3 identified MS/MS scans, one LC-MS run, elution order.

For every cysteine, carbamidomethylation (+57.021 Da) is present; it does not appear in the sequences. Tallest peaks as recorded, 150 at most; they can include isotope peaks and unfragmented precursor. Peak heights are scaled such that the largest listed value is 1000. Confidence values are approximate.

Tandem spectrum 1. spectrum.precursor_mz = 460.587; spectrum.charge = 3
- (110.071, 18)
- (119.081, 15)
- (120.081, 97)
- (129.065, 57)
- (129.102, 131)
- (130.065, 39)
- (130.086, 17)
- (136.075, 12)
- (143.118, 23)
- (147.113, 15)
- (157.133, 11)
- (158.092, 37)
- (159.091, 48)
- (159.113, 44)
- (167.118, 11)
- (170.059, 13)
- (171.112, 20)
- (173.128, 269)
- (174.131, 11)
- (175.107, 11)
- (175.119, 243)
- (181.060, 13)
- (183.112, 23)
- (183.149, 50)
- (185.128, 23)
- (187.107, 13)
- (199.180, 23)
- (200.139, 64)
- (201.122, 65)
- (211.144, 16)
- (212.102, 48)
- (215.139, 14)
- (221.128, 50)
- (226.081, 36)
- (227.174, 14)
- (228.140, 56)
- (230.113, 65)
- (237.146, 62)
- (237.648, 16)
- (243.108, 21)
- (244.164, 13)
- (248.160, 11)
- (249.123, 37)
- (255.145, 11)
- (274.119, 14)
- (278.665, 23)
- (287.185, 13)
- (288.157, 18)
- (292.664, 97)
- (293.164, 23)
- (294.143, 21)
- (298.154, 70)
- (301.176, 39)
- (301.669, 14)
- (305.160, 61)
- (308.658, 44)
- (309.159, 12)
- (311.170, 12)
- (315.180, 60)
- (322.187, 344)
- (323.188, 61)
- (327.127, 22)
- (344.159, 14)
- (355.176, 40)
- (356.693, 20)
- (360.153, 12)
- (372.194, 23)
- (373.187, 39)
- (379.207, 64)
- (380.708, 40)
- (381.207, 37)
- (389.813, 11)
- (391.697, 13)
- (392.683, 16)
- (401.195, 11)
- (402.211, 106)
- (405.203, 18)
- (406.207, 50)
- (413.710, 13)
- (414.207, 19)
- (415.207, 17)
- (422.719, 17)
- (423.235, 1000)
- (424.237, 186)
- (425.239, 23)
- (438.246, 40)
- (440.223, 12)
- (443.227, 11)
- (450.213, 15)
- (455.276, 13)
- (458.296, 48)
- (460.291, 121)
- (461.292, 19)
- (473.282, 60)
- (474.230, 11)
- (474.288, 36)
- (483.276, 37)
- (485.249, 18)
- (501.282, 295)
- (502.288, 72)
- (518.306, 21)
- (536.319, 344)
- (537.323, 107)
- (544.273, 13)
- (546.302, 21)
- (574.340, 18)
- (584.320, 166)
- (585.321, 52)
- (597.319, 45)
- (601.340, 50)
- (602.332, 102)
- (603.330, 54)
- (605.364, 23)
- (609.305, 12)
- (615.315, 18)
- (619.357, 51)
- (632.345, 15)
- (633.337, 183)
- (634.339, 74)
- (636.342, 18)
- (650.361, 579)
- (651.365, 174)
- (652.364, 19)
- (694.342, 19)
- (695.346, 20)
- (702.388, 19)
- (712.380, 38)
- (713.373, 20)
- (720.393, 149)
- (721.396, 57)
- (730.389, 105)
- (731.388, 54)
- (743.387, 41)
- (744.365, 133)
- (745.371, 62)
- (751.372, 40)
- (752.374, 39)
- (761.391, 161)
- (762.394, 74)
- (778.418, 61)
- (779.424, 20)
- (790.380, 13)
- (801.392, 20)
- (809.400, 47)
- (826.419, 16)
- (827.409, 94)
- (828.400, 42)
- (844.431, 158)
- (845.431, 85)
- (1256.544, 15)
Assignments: 423.235 [y3]; 650.361 [y5]; 322.187 [y2]; 536.319 [y4]; 501.282 [b4]; 173.128 [internal-VT-CO]; 175.119 [y1]; 424.237 [y3 isotope]; 633.337 [y5-NH3]; 651.365 [y5 isotope]; 584.320 [b5-H2O]; 761.391 [y6-NH3]; 844.431 [b7]; 537.323 [y4 isotope]; 402.211 [b3]; 730.389 [b6]; 602.332 [b5]; 120.081 [F immonium]; 292.664 [b5-H2O++]; 827.409 [b7-NH3]; 845.431 [b7 isotope]; 634.339 [y5-NH3 isotope]; 762.394 [y6-NH3 isotope]; 502.288 [b4 isotope]; 298.154 [b2-NH3]; 230.113 [internal-TQ]; 201.122 [internal-VT]; 778.418 [y6]; 305.160 [y2-NH3]; 323.188 [y2 isotope]; 315.180 [b2]; 731.388 [b6 isotope]; 603.330 [b5 isotope]; 585.321 [b5-H2O isotope]; 221.128 [internal-TF-CO]; 406.207 [y3-NH3]; 159.091 [W immonium]; 212.102 [internal-TQ-H2O]; 159.113 [internal-SV-CO]; 355.176 [internal-WSV-H2O]; 380.708 [y6-H2O++]; 373.187 [internal-WSV]; 712.380 [b6-H2O]; 483.276 [b4-H2O]; 158.092 [b2++]; 249.123 [internal-TF]; 381.207 [y6-H2O++ isotope]; 183.112 [internal-VT-H2O]; 293.164 [b5-H2O++ isotope]; 425.239 [y3 2nd isotope]; 243.108 [internal-QN]; 518.306 [y4-H2O]; 779.424 [y6 isotope]; 356.693 [b6-H2O++]; 414.207 [b7-NH3++]; 652.364 [y5 2nd isotope]; 702.388 [a6]; 288.157 [internal-SVT]; 422.719 [b7++]; 826.419 [b7-H2O]; 632.345 [y5-H2O]; 274.119 [internal-WS]; 215.139 [internal-LT]; 344.159 [internal-TQN]; 301.669 [b5++]; 187.107 [internal-SV]; 413.710 [b7-H2O++]; 287.185 [a2]; 443.227 [internal-VTQN]; 174.131 [internal-VT-CO isotope]
Plausible peptides:
- KWSVTQNLTFR (almost certain, 99%)
Protein: PI-PLC X domain-containing protein 2 (PLCXD2, Q0VAA5); Measured neutral mass: 1378.739 Da; Residues whose order the peaks leave open: K1-W2

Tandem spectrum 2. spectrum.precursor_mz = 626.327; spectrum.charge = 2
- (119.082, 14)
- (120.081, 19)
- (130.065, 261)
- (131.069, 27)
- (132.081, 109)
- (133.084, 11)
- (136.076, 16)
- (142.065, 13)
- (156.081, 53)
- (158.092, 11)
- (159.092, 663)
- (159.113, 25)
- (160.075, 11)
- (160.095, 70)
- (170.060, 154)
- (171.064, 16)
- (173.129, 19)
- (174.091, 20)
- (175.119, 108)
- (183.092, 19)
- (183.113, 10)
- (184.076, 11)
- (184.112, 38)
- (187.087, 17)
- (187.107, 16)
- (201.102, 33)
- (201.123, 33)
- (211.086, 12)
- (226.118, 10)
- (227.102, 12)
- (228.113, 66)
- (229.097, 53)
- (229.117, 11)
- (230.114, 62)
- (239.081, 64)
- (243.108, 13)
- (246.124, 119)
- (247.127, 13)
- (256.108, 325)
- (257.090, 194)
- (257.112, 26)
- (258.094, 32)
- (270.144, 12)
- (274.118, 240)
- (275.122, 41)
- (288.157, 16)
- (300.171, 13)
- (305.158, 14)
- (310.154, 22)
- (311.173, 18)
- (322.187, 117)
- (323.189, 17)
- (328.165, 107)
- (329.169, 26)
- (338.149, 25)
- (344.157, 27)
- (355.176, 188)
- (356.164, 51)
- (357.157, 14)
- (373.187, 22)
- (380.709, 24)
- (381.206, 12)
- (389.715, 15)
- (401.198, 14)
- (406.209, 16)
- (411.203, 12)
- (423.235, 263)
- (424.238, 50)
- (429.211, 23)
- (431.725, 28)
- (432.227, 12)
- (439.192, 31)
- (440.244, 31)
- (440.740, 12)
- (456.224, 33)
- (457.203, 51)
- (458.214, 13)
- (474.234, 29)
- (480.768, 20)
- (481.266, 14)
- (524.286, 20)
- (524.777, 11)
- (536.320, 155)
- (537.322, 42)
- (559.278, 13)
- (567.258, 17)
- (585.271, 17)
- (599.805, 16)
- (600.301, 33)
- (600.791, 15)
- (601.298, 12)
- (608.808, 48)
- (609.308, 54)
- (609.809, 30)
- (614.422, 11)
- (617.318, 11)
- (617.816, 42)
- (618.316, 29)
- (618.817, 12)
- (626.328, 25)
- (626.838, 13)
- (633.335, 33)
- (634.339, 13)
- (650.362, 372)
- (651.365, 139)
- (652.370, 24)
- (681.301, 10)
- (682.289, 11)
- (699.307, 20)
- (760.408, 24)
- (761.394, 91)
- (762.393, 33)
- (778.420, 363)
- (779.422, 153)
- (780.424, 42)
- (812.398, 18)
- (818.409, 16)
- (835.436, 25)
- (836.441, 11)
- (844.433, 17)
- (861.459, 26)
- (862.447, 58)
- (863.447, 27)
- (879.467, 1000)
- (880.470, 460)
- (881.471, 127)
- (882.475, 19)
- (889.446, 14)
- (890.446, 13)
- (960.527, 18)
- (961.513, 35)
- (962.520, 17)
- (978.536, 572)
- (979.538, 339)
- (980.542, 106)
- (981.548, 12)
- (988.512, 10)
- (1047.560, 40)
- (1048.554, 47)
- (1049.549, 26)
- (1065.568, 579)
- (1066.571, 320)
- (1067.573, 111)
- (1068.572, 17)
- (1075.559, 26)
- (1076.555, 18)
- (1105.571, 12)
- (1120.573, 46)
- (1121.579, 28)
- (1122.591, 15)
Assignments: 879.467 [y7]; 159.092 [W immonium]; 1065.568 [y9]; 978.536 [y8]; 880.470 [y7 isotope]; 650.362 [y5]; 778.420 [y6]; 979.538 [y8 isotope]; 256.108 [b2-H2O]; 1066.571 [y9 isotope]; 423.235 [y3]; 274.118 [b2]; 355.176 [b3-H2O]; 536.320 [y4]; 779.422 [y6 isotope]; 651.365 [y5 isotope]; 881.471 [y7 2nd isotope]; 246.124 [a2]; 322.187 [y2]; 1067.573 [y9 2nd isotope]; 175.119 [y1]; 980.542 [y8 2nd isotope]; 761.394 [y6-NH3]; 160.095 [W immonium isotope]; 230.114 [internal-TQ]; 862.447 [y7-NH3]; 424.238 [y3 isotope]; 1048.554 [y9-H2O isotope]; 617.816 [precursor-NH3++]; 537.322 [y4 isotope]; 780.424 [y6 2nd isotope]; 275.122 [b2 isotope]; 1047.560 [y9-H2O]; 961.513 [y8-NH3]; 762.393 [y6-NH3 isotope]; 201.123 [internal-VT]; 456.224 [b4-H2O]; 633.335 [y5-NH3]; 618.316 [precursor-NH3++ isotope]; 474.234 [b4]; 431.725 [y7-NH3++]; 863.447 [y7-NH3 isotope]; 344.157 [internal-TQN]; 257.112 [b2-H2O isotope]; 861.459 [y7-H2O]; 1049.549 [y9-H2O 2nd isotope]; 159.113 [internal-SV-CO]; 626.328 [precursor++]; 380.709 [y6-H2O++]; 652.370 [y5 2nd isotope]; 760.408 [y6-H2O]; 373.187 [b3]; 524.286 [y9-H2O++]; 699.307 [b6-NH3]; 480.768 [y8-H2O++]; 173.129 [internal-VT-CO]; 120.081 [F immonium]; 882.475 [y7 3rd isotope]; 812.398 [b7-NH3]; 960.527 [y8-H2O]; 1068.572 [y9 3rd isotope]; 323.189 [y2 isotope]; 585.271 [b5-NH3]; 962.520 [y8-NH3 isotope]; 288.157 [internal-SVT]; 187.107 [internal-SV]; 406.209 [y3-NH3]; 389.715 [y6++]; 481.266 [y8-H2O++ isotope]; 305.158 [y2-NH3]; 247.127 [a2 isotope]; 634.339 [y5-NH3 isotope]; 243.108 [internal-QN]; 618.817 [precursor-NH3++ 2nd isotope]; 270.144 [internal-SVT-H2O]; 381.206 [y6-H2O++ isotope]; 981.548 [y8 3rd isotope]; 432.227 [y7-NH3++ isotope]; 617.318 [precursor-H2O++]; 158.092 [y1-NH3]; 524.777 [y9-NH3++]; 183.113 [internal-VT-H2O]
Plausible peptides:
- WSVTQNLTFR (almost certain, 99%)
Protein: PI-PLC X domain-containing protein 2 (PLCXD2, Q0VAA5); Measured neutral mass: 1250.639 Da; Residues whose order the peaks leave open: none

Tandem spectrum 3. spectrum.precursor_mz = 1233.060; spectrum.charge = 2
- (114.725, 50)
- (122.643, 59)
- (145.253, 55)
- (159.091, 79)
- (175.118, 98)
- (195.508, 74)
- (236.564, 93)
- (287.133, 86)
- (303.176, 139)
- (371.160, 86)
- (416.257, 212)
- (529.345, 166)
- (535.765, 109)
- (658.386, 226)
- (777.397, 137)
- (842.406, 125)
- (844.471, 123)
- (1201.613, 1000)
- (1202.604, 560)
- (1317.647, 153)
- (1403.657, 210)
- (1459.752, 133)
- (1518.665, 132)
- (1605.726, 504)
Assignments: 1201.613 [y9]; 1605.726 [y13]; 658.386 [y5]; 416.257 [y3]; 1403.657 [y11]; 529.345 [y4]; 303.176 [y2]; 1518.665 [y12]; 844.471 [y6]; 175.118 [y1]; 287.133 [internal-TGQ]; 159.091 [W immonium]
Plausible peptides:
- GWTGQESLSDSDPEMWELLQR isolated at M+1 (highly likely, 90%)
Protein: Serine hydroxymethyltransferase, mitochondrial (SHMT2, P34897); Measured neutral mass: 2464.105 Da (M+1 peak); Residues whose order the peaks leave open: G1-L8, S11-D12, P13-M15

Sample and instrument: organism=Homo sapiens. The digestion used trypsin. Fragmentation | HCD.